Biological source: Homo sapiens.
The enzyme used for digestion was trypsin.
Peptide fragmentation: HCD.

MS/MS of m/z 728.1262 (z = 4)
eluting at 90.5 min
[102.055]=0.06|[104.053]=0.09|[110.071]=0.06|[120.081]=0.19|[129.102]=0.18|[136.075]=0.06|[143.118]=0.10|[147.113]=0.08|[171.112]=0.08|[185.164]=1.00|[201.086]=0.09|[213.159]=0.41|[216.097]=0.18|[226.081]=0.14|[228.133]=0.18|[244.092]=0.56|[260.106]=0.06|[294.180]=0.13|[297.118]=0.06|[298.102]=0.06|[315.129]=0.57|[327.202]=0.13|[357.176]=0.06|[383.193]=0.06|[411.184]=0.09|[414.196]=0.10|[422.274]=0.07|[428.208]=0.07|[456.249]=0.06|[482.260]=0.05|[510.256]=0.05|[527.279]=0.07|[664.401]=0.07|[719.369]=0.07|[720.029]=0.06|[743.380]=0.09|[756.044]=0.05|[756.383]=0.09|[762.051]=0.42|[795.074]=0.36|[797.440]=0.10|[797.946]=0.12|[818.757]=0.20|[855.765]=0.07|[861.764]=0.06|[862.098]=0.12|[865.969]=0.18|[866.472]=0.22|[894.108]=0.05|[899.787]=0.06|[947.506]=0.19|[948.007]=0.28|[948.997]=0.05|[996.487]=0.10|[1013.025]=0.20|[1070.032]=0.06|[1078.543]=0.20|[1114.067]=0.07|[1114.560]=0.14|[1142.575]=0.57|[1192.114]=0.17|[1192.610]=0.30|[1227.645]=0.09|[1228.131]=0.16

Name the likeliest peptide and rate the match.
VLNEAVGAMMYHTITLTREDLEKFK, 0.99

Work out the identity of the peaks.
147.113 (y1) | 294.180 (y2) | 422.274 (y3) | 664.401 (y5) | 797.440 (y13^2) | 865.969 (y14^2) | 947.506 (y15^2) | 1013.025 (y16^2) | 1078.543 (y17^2) | 719.369 (y17^3) | 1114.067 (y18^2) | 1142.575 (y19^2) | 762.051 (y19^3) | 1192.114 (y20^2) | 795.074 (y20^3) | 1227.645 (y21^2) | 818.757 (y21^3) | 861.764 (y22^3) | 899.787 (y23^3) | 213.159 (b2) | 327.202 (b3) | 456.249 (b4) | 527.279 (b5) | 129.102 (y1-18) | 1070.032 (y17-17^2) | 510.256 (b5-17) | 185.164 (a2) | 143.118 (int(AV-28)) | 171.112 (int(AV)) | 201.086 (int(EA)) | 216.097 (int(NE-28)) | 226.081 (int(NE-18)) | 228.133 (int(LN)) | 244.092 (int(NE)) | 260.106 (int(GAM)) | 297.118 (int(NEA-18)) | 315.129 (int(NEA)) | 357.176 (int(LNE)) | 414.196 (int(NEAV)) | 102.055 (imm(E)) | 104.053 (imm(M)) | 110.071 (imm(H)) | 120.081 (imm(F)) | 136.075 (imm(Y)) | 797.946 (y13^2 M+1) | 862.098 (y22^3 M+1) | 866.472 (y14^2 M+1) | 948.007 (y15^2 M+1) | 1114.560 (y18^2 M+1) | 1192.610 (y20^2 M+1)

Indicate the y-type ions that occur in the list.
y1, y2, y3, y5, y13, y14, y15, y16, y17, y18, y19, y20, y21, y22 and y23.

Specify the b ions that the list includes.
b2, b3, b4 and b5.

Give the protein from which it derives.
C-terminal-binding protein 2 (CTBP2, P56545), residues 72 to 96.

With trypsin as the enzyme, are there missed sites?
Missed after R18 and K23; count 2.